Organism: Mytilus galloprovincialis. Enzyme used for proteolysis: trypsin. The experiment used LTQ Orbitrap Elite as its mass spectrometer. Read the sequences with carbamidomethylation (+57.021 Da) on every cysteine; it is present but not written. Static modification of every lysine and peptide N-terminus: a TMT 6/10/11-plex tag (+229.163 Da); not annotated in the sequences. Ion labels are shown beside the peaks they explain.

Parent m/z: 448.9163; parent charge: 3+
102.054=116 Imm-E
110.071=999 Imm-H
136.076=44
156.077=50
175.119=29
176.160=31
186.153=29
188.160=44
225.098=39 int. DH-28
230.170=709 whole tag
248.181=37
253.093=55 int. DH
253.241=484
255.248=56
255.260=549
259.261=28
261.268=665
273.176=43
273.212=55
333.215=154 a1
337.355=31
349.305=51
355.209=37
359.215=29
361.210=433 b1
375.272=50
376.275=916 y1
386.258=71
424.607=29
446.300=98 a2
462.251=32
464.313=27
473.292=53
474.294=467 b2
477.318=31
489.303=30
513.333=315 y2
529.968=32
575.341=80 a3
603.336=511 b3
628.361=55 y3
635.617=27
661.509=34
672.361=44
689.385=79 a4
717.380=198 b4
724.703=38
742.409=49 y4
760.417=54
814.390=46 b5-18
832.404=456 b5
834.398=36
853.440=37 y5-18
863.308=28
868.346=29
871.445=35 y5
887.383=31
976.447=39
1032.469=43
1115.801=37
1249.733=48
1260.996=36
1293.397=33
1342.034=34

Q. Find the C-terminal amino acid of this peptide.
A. Lysine, symbol K.

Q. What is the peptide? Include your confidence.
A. MLENDHK
Confidence: high